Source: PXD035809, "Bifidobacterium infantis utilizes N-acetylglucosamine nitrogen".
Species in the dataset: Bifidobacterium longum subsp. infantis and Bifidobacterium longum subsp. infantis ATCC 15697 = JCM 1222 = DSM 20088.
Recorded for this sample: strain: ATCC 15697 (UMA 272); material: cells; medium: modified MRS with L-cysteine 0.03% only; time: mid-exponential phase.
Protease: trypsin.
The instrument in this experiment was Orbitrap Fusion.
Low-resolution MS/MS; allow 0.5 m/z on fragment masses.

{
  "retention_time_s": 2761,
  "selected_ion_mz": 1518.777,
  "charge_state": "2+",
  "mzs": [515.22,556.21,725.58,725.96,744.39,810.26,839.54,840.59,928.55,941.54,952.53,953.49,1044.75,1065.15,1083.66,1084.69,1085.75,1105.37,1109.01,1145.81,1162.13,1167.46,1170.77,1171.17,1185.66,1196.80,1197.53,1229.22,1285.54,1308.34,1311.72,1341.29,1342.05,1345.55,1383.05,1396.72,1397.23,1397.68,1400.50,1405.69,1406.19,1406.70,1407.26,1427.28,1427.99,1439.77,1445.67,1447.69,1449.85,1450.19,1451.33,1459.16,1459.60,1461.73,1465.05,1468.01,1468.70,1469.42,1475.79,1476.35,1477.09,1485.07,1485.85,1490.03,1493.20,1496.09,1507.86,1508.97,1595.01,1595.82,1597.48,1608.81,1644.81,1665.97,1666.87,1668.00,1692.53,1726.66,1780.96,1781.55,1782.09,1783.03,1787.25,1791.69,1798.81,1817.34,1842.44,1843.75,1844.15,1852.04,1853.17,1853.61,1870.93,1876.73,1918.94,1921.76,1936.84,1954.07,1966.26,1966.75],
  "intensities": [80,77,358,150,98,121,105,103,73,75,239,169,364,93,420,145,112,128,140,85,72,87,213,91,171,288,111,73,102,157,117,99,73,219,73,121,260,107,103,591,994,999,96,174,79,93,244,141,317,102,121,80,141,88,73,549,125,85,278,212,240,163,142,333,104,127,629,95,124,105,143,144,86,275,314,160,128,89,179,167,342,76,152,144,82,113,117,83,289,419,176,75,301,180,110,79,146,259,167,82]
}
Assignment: ILPEEDMPFLADGTPVDIMLNPLGVPSR
Probability correct: 99%
PTMs: none; Molecular formula: C136H218N32O42S2; Explained intensity: 32%; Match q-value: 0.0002; Taxon: Bifidobacterium longum; Neutral mass: 3035.539 Da; Order not fixed by the main ion series: P3-D6, P8-L10, G13-T14, P15-V16, P22-L23, G24-R28
Annotated peaks:
y5	515.22
y7	725.58
y8	839.54
y9	952.53
y9 iso1	953.49
y10	1083.66
y10 iso1	1084.69
y21^2	1105.37
y22^2	1170.77
b10	1185.66
y11	1196.80
y12	1311.72
y26^2	1406.19
y14	1507.86
y14 iso1	1508.97
b15-18 or y15	1608.81
y16	1665.97
y16 iso1	1666.87
y17	1780.96
y18	1852.04
y18 iso1	1853.17
b18	1954.07